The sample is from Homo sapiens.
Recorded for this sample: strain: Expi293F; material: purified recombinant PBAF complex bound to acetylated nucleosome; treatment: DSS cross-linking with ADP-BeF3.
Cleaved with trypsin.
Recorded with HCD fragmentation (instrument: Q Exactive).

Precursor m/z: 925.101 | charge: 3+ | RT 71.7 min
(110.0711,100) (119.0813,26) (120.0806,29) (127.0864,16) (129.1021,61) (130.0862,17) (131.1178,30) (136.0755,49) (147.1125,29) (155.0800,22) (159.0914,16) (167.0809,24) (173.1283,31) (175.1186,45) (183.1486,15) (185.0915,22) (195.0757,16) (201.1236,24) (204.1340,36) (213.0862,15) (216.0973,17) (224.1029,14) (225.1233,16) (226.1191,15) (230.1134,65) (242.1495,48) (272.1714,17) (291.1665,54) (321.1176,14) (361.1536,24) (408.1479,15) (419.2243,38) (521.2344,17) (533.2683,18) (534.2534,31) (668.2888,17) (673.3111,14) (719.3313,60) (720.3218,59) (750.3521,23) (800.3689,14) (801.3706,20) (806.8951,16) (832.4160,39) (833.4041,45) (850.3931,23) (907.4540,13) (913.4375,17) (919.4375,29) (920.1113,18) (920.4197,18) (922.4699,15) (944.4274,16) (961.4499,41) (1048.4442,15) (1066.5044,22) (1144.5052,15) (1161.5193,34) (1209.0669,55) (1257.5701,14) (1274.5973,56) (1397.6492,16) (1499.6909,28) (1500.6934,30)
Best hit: IQSETNQC[Carbamidomethyl]SLISN[Ammonia-loss]GPSLELGENGASGK 65%
Peak assignments:
(110.0711,100) [unassigned] (119.0813,26) [unassigned] (120.0806,29) [unassigned] (127.0864,16) [unassigned] (129.1021,61) [y1-H2O] (130.0862,17) [y1-NH3] (131.1178,30) [unassigned] (136.0755,49) [unassigned] (147.1125,29) [y1] (155.0800,22) [unassigned] (159.0914,16) [unassigned] (167.0809,24) [unassigned] (173.1283,31) [unassigned] (175.1186,45) [unassigned] (183.1486,15) [unassigned] (185.0915,22) [unassigned] (195.0757,16) [unassigned] (201.1236,24) [unassigned] (204.1340,36) [y2] (213.0862,15) [unassigned] (216.0973,17) [int GAS] (224.1029,14) [unassigned] (225.1233,16) [b2-NH3] (226.1191,15) [unassigned] (230.1134,65) [unassigned] (242.1495,48) [b2] (272.1714,17) [unassigned] (291.1665,54) [y3] (321.1176,14) [unassigned] (361.1536,24) [int C[Carbamidomethyl]SL] (408.1479,15) [unassigned] (419.2243,38) [y5] (521.2344,17) [unassigned] (533.2683,18) [y6] (534.2534,31) [unassigned] (668.2888,17) [unassigned] (673.3111,14) [b6] (719.3313,60) [y8] (720.3218,59) [unassigned] (750.3521,23) [y16^2] (800.3689,14) [unassigned] (801.3706,20) [b7] (806.8951,16) [y17^2] (832.4160,39) [y9] (833.4041,45) [unassigned] (850.3931,23) [unassigned] (907.4540,13) [unassigned] (913.4375,17) [unassigned] (919.4375,29) [precursor-NH3^3] (920.1113,18) [unassigned] (920.4197,18) [unassigned] (922.4699,15) [unassigned] (944.4274,16) [y10-NH3] (961.4499,41) [y10] (1048.4442,15) [b9] (1066.5044,22) [unassigned] (1144.5052,15) [b10-NH3] (1161.5193,34) [b10] (1209.0669,55) [unassigned] (1257.5701,14) [b11-NH3] (1274.5973,56) [b11] (1397.6492,16) [unassigned] (1499.6909,28) [y16] (1500.6934,30) [y16 13C]